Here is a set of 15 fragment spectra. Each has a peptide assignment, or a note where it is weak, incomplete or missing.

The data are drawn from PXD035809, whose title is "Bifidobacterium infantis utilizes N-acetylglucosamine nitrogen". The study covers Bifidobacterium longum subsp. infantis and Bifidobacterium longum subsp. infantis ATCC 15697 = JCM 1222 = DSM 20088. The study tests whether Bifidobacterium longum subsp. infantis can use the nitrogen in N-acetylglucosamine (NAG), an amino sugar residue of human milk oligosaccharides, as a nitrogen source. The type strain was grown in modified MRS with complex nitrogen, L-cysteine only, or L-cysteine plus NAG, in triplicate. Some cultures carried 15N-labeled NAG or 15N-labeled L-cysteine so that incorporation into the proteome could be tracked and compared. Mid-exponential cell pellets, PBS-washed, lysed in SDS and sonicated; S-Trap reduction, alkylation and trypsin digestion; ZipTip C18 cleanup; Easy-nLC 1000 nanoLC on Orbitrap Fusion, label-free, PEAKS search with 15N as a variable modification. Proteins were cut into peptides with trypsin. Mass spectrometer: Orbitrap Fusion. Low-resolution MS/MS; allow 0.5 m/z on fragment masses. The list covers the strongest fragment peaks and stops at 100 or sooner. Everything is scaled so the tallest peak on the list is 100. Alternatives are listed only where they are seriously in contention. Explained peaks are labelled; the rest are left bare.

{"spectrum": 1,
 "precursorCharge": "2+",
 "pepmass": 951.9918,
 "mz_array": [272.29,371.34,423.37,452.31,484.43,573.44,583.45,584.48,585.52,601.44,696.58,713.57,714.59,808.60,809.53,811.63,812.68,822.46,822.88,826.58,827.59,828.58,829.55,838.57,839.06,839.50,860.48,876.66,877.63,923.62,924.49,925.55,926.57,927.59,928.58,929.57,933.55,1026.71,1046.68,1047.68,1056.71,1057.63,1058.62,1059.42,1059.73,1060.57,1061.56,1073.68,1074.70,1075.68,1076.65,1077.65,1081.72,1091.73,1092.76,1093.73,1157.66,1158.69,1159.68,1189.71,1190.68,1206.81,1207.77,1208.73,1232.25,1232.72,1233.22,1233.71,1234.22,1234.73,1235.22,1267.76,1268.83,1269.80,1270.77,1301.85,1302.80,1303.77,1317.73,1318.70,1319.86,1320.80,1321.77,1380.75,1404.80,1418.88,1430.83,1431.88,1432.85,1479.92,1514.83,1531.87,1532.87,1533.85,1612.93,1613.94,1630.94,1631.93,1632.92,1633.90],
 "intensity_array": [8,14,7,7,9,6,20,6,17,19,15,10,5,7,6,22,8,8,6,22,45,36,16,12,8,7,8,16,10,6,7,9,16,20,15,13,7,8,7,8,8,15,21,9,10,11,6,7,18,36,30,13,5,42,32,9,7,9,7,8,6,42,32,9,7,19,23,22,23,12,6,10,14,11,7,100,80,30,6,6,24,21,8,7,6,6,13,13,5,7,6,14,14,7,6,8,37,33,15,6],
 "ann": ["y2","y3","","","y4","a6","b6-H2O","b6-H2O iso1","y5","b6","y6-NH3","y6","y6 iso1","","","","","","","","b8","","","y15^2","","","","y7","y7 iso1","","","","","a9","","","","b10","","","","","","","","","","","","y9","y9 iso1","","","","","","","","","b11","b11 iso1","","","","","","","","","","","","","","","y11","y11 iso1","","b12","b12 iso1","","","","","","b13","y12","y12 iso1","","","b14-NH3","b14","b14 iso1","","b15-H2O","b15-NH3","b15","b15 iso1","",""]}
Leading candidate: LLGGMEPEQAYQTLVPR isolated at M+1
Confidence: 99%
Modified residues: none | Calculated monoisotopic mass: 1900.9717 Da | Order taken from the database: G3-M5, P7-E8, Q9-A10, P16-R17

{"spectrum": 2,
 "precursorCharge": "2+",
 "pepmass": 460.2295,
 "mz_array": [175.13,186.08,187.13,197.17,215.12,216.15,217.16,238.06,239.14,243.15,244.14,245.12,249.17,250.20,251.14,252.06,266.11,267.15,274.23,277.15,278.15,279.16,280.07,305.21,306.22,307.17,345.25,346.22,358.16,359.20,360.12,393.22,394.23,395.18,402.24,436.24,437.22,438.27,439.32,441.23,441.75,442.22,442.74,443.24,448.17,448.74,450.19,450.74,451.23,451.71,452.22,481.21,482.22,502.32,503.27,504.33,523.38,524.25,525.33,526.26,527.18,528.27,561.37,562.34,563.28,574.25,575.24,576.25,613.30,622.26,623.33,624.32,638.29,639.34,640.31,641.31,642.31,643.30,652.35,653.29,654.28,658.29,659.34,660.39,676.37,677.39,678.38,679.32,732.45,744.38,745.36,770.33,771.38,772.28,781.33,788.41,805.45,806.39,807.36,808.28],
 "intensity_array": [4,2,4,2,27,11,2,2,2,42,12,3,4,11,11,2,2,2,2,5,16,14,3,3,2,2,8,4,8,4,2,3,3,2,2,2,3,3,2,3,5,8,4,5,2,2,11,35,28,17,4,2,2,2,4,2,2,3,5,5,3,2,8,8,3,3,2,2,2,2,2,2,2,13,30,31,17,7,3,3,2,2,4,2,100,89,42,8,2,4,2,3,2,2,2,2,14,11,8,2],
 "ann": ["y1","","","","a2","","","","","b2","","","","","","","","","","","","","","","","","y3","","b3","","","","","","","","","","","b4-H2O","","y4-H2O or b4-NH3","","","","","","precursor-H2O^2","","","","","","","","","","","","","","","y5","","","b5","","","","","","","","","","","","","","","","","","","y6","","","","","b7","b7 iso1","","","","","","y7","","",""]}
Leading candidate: IEDTDAVR isolated at M+1
Confidence: 99%
Modified residues: none | Calculated monoisotopic mass: 917.4454 Da | Order taken from the database: T4-D5, A6-V7

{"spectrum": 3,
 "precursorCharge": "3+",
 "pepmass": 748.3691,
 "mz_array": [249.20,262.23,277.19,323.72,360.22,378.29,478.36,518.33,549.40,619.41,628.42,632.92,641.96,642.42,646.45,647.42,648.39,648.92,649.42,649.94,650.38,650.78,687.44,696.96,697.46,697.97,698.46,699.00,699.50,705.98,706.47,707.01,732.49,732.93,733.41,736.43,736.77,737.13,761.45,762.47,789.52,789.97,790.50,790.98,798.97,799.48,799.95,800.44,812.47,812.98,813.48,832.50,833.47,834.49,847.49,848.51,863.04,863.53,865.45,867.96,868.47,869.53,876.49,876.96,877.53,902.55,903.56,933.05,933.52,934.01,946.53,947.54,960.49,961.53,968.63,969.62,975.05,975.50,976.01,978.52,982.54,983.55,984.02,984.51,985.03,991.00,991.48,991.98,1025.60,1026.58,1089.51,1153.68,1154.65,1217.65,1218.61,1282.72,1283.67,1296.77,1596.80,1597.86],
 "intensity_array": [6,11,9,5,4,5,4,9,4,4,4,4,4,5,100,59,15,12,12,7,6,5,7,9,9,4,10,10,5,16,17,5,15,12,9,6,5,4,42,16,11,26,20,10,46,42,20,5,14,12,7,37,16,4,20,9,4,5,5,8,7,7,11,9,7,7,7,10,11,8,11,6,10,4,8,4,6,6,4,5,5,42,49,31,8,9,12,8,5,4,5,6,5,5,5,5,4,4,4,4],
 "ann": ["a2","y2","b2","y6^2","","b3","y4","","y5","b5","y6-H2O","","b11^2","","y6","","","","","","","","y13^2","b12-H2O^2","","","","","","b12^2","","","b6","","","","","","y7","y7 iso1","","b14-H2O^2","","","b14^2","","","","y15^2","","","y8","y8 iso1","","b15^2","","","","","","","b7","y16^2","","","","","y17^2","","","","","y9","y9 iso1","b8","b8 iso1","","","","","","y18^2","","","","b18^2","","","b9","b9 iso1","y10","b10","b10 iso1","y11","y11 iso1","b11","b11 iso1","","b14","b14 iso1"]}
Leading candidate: FETLQLHVGQEQADPATDSR isolated at M+1
Confidence: 90%
Modified residues: none | Calculated monoisotopic mass: 2241.0662 Da | Order taken from the database: F1-E2, T17-D18, S19-R20

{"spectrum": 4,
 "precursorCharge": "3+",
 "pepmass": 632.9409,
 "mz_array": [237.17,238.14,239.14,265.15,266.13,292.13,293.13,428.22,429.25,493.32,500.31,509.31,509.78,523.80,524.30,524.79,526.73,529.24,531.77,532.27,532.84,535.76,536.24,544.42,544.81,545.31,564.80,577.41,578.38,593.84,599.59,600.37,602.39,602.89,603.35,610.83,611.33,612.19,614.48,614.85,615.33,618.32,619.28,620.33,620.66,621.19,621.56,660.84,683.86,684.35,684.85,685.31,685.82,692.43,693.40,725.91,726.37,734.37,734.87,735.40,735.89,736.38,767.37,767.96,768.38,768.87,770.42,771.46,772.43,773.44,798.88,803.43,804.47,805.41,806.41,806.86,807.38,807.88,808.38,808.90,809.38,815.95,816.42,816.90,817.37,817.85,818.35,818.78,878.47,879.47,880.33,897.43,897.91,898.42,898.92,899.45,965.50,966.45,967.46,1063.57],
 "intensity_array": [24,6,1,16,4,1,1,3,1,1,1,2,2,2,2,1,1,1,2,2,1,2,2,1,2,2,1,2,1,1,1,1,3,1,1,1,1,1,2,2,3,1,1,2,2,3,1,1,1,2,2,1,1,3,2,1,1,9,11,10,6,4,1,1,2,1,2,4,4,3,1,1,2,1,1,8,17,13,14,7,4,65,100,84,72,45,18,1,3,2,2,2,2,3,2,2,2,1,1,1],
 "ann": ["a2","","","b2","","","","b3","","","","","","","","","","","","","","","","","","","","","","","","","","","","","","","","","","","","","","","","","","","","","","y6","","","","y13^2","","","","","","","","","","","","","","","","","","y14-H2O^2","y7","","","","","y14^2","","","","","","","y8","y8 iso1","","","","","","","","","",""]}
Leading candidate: TYYTTHYSADDNTNTK isolated at M+2
Confidence: 98%
Modified residues: none | Calculated monoisotopic mass: 1893.8017 Da | Order taken from the database: T1-Y2, T4-S8, D11-K16

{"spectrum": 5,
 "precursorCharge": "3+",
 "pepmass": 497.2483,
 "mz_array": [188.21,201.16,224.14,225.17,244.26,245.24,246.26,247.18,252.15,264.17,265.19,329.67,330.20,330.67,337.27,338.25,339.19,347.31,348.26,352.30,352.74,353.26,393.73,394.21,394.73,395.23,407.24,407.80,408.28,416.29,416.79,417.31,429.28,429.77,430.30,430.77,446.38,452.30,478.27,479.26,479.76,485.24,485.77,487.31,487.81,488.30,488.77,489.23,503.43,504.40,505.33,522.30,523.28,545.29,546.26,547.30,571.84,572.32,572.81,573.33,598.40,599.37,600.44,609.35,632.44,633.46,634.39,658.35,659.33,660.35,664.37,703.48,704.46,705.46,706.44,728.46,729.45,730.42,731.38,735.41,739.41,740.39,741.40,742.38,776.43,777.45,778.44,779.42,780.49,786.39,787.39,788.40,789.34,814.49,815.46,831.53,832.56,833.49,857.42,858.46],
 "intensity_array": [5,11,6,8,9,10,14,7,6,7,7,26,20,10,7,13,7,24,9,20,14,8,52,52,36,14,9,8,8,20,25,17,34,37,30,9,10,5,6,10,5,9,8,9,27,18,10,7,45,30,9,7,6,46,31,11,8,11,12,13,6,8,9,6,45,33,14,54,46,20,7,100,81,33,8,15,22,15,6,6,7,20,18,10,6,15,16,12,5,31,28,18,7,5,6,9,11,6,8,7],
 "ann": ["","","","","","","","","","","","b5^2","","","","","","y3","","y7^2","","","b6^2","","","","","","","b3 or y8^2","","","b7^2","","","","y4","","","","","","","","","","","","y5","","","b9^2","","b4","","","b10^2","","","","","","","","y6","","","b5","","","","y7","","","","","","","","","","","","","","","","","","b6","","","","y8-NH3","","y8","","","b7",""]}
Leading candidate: HYDELQAEGVSLK isolated at M+1
Confidence: 99%
Modified residues: none | Calculated monoisotopic mass: 1487.7256 Da | Order taken from the database: H1-E4, S11-K13

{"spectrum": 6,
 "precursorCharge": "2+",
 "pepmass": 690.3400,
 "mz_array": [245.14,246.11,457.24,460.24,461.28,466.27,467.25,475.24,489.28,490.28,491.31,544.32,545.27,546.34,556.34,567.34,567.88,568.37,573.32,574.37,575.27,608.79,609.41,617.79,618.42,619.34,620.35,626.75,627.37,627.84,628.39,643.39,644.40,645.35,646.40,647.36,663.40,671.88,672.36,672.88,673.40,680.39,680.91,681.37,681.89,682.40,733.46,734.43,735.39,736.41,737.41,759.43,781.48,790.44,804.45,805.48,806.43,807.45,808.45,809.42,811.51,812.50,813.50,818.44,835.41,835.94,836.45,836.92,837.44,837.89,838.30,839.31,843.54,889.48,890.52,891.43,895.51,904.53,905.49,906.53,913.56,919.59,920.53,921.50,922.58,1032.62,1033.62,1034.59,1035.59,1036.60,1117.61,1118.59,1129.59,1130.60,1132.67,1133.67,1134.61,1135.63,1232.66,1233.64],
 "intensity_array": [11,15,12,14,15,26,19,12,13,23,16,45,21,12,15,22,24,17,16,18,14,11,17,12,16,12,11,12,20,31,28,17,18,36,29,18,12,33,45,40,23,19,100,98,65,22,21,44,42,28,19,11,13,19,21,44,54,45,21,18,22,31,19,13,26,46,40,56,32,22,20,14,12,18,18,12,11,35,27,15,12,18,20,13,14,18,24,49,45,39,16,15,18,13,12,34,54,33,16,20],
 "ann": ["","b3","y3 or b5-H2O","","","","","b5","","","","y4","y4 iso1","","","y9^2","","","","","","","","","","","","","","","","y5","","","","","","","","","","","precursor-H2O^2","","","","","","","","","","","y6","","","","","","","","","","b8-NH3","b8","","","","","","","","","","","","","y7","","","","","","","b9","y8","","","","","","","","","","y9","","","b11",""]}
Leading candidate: SGTTQNFVSYFK isolated at M+1
Confidence: 90%
Modified residues: none | Calculated monoisotopic mass: 1377.6565 Da | Order taken from the database: S1-T3, Y10-F11

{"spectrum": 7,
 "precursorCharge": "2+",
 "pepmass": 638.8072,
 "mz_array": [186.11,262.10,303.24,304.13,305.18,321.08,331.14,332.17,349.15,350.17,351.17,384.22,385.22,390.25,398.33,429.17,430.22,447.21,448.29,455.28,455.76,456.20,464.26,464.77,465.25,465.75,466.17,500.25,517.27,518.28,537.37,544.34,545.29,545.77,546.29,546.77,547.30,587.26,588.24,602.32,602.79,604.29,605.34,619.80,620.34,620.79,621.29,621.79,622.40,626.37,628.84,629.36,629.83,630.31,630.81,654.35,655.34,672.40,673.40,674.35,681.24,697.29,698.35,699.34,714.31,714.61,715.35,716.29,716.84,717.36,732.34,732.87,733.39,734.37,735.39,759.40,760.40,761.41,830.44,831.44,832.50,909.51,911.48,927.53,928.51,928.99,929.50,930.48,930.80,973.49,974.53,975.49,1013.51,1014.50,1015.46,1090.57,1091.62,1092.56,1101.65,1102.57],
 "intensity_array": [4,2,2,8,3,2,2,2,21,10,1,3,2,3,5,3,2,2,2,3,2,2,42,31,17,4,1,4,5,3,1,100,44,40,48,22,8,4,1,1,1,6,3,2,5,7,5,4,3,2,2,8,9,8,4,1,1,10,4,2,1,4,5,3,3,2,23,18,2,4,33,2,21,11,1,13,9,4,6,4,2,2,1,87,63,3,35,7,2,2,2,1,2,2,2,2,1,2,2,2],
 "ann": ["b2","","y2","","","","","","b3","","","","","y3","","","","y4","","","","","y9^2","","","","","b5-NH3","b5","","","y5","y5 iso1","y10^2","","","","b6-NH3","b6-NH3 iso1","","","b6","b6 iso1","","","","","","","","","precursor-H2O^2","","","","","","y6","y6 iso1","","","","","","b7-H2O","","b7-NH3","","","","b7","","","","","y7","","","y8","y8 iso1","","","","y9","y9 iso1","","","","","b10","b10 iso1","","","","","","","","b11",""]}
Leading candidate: ANYPASQPGSQR isolated at M+1
Confidence: 99%
Modified residues: none | Calculated monoisotopic mass: 1274.6004 Da | Order taken from the database: A1-N2

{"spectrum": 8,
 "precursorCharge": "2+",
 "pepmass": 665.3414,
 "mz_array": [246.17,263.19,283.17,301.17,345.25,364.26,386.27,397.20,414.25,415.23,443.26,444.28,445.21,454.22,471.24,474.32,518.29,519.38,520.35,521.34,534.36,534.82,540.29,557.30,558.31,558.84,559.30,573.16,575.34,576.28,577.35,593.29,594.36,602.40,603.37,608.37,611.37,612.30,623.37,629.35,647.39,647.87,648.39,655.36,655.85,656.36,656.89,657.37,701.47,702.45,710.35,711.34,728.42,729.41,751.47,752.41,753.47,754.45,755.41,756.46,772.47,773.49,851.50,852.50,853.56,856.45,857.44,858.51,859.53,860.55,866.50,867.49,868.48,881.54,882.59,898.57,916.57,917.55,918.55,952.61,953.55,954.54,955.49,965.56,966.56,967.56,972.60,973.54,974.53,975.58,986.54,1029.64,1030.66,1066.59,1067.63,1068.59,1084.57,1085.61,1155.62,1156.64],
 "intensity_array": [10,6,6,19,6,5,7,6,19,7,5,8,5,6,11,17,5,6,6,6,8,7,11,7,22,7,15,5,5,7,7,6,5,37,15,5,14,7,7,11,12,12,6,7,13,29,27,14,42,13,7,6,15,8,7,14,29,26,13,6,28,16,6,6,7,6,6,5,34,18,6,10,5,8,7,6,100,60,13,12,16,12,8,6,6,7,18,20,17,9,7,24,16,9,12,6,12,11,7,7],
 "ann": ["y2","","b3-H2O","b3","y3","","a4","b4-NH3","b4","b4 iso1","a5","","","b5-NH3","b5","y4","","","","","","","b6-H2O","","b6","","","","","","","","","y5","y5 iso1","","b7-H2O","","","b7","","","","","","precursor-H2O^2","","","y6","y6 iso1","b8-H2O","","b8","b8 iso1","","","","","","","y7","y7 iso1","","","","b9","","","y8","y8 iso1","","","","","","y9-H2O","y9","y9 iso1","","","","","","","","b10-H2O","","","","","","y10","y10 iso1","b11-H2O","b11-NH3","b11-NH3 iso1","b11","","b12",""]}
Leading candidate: N(deam)GQLGSAVQEVAR
Confidence: 45%
Alternative assignments: N(deam)GQIGSAVQEVAR, probability 45%; NGQ(deam)LGSAVQEVAR, probability 5%

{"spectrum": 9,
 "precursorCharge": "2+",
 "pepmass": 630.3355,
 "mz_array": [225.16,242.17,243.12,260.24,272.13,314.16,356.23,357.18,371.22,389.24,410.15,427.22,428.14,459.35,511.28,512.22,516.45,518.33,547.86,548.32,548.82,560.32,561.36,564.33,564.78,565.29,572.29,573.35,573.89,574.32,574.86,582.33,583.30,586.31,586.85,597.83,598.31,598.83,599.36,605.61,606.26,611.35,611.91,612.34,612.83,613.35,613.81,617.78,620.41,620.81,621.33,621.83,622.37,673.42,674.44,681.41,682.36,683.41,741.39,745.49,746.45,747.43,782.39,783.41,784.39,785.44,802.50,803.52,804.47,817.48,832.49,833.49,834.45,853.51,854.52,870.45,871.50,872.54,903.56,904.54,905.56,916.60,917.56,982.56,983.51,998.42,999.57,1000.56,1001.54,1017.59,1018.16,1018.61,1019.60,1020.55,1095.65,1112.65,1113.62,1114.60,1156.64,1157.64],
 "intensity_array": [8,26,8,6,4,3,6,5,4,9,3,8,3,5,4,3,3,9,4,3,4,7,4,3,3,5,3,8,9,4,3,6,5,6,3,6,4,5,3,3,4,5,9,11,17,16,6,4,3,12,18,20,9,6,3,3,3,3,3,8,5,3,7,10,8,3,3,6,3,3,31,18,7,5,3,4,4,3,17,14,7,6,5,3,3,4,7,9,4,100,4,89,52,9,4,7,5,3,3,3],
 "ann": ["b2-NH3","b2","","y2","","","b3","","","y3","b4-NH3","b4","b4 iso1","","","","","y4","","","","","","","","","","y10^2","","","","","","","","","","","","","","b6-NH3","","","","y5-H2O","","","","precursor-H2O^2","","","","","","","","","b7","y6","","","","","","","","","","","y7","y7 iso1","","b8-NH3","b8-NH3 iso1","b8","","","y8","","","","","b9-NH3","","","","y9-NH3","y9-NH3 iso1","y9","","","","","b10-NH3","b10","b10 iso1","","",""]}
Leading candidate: IQNASNLEELK isolated at M+1
Confidence: 99%
Modified residues: none | Calculated monoisotopic mass: 1257.6565 Da | Order taken from the database: N6-L7

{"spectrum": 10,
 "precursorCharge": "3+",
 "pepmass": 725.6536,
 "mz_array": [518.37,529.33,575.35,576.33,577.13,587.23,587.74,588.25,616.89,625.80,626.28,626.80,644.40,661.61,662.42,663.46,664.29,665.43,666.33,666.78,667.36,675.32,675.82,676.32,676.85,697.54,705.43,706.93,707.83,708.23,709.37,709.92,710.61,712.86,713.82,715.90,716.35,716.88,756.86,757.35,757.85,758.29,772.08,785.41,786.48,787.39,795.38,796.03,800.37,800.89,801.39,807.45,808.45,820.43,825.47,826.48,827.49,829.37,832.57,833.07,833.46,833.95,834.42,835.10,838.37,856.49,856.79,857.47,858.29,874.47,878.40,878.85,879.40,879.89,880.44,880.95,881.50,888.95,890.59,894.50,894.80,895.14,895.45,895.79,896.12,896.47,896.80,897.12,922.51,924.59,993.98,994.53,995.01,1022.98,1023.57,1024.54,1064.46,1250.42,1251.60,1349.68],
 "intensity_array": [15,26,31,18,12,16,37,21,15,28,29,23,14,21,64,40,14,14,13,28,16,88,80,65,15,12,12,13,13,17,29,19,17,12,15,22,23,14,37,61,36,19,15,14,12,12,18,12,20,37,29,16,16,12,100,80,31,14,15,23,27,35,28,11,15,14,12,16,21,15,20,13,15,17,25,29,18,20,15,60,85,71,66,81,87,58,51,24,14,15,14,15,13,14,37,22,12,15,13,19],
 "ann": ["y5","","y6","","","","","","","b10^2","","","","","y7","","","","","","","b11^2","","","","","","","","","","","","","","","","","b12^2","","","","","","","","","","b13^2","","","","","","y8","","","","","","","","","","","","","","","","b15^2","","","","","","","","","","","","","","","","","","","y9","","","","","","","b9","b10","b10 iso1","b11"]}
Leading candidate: GYDHPDYTDWVYSGVNTGK isolated at M+1
Confidence: 90%
Modified residues: none | Calculated monoisotopic mass: 2172.9389 Da | Order taken from the database: G1-D9, N16-K19

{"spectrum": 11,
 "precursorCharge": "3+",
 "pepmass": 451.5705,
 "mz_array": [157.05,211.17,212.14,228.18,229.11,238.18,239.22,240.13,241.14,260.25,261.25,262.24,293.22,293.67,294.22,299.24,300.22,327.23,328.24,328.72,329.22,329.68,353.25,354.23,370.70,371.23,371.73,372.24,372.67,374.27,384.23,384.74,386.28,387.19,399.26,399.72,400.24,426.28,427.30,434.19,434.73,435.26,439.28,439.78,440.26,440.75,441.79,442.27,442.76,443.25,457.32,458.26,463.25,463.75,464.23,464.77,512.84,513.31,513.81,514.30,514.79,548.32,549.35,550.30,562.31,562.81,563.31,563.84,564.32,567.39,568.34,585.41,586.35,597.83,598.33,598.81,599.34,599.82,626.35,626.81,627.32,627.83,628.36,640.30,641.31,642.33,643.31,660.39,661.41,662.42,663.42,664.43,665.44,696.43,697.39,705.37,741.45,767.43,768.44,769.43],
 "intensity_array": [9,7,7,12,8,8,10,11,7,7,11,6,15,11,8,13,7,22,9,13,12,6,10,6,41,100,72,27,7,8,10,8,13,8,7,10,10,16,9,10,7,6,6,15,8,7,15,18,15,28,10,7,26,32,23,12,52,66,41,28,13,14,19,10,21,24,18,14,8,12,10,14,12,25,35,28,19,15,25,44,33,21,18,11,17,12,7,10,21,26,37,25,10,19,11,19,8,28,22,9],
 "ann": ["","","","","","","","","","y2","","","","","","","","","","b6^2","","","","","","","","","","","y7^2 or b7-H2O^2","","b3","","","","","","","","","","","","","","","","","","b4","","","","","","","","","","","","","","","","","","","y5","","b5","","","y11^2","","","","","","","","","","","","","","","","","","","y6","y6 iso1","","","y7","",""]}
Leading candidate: RTQAQAESYGIK isolated at M+1
Confidence: 90%
Modified residues: none | Calculated monoisotopic mass: 1350.6892 Da | Order taken from the database: T2-Q3, S8-G10, I11-K12

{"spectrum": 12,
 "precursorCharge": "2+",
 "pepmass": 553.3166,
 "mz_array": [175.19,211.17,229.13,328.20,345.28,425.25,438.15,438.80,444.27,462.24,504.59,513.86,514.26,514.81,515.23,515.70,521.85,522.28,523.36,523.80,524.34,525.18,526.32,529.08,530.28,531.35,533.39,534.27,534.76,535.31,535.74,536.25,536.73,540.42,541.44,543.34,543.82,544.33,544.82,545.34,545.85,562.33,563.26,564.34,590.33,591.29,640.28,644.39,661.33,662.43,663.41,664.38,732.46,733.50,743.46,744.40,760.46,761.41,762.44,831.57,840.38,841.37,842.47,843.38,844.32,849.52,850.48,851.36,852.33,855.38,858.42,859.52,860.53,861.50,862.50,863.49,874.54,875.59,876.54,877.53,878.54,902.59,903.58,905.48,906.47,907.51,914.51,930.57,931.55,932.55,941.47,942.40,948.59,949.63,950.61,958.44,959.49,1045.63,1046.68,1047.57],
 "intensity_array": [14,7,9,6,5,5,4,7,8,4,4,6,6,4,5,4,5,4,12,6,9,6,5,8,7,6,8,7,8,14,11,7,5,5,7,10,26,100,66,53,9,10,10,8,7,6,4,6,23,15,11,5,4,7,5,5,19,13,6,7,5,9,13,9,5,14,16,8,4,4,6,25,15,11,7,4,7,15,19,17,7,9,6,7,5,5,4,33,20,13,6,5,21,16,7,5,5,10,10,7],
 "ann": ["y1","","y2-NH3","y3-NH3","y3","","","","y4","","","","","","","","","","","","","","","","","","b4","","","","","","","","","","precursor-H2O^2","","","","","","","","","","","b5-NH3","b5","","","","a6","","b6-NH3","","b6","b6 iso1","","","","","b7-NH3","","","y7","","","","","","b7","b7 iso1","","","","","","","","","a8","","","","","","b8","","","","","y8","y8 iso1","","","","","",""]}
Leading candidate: RVYNQVVAR isolated at M+1
Confidence: 99%
Modified residues: none | Calculated monoisotopic mass: 1103.6200 Da | Order taken from the database: Y3-N4

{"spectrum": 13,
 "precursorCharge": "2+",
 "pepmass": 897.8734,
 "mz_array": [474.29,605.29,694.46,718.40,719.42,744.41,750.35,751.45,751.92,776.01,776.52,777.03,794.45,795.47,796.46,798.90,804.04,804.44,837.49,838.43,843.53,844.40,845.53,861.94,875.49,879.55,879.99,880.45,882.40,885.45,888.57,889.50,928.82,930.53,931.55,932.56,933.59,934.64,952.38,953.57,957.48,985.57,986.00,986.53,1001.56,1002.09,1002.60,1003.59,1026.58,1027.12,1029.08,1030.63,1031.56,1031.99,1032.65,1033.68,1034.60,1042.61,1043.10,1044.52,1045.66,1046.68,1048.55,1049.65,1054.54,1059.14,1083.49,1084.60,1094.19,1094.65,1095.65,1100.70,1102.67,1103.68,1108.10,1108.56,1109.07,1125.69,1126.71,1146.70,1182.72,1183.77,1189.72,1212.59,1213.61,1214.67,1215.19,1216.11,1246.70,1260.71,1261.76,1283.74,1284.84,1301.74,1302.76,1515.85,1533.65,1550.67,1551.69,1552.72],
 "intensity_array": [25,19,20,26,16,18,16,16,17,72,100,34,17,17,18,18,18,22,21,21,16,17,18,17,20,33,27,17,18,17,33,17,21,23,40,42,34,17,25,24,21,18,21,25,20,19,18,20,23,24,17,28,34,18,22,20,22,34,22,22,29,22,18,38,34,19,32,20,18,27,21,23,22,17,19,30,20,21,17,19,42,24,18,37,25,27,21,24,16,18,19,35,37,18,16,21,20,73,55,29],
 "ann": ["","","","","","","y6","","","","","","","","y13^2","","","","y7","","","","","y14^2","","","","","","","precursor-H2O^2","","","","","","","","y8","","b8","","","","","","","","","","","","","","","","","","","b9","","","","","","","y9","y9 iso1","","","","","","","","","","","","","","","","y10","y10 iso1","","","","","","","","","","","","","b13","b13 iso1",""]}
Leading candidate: AMFTMEMDSYDEVPK isolated at M+1
Confidence: 85%
Alternative assignments: anything else, probability 15%
Modified residues: none | Calculated monoisotopic mass: 1792.7358 Da | Order taken from the database: F3-M5, Y10-V13, P14-K15

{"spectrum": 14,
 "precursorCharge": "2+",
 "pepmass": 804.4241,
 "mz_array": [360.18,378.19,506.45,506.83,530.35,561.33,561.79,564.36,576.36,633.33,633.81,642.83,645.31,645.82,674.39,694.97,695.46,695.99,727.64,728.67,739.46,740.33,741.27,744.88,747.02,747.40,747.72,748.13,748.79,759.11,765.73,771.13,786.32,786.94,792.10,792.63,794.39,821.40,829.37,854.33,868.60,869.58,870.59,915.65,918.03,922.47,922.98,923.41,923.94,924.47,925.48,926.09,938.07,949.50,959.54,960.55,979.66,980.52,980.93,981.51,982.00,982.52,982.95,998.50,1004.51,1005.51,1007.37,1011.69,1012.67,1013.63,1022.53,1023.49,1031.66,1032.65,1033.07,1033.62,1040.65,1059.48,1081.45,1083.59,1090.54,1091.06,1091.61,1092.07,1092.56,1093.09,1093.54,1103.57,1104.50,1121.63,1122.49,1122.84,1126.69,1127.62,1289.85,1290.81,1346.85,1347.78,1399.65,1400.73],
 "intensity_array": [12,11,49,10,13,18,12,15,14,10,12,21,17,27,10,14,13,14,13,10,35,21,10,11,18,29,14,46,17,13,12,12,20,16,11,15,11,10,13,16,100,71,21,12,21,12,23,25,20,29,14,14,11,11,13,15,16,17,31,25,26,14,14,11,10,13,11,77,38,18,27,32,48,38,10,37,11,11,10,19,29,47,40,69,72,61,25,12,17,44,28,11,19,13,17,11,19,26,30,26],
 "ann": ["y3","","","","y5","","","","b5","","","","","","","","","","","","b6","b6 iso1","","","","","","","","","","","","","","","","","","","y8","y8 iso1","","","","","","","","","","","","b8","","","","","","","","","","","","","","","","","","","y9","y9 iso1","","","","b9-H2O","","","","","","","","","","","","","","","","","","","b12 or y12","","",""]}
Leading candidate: LFADEYPIQAVVNK isolated at M+1
Confidence: 70%
Alternative assignments: anything else, probability 30%

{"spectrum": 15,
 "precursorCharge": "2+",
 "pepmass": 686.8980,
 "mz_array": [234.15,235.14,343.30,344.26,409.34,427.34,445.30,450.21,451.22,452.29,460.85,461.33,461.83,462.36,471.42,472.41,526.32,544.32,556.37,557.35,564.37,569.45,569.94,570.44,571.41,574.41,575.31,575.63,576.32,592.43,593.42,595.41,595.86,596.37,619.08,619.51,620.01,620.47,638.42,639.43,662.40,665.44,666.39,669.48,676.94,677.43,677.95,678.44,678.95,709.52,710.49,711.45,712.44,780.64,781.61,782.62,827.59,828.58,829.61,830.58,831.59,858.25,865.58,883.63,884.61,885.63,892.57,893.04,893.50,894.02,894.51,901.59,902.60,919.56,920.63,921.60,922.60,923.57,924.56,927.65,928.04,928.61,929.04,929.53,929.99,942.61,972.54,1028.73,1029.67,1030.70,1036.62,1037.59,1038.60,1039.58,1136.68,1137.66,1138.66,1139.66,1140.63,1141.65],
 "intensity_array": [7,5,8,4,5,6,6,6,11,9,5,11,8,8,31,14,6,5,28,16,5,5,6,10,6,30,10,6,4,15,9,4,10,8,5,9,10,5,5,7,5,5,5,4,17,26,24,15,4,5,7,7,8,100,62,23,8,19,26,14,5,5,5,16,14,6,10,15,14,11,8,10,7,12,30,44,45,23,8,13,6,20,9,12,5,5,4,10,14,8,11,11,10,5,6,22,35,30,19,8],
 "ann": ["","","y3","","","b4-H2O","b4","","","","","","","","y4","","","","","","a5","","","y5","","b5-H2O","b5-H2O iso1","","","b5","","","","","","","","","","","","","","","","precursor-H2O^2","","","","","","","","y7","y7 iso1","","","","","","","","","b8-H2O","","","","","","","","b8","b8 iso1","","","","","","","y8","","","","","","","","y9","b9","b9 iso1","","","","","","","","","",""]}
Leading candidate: ETITFPLVKPLN isolated at M+1
Confidence: 99%
Modified residues: none | Calculated monoisotopic mass: 1370.7810 Da | Order taken from the database: E1-I3, P6-L7, P10-N12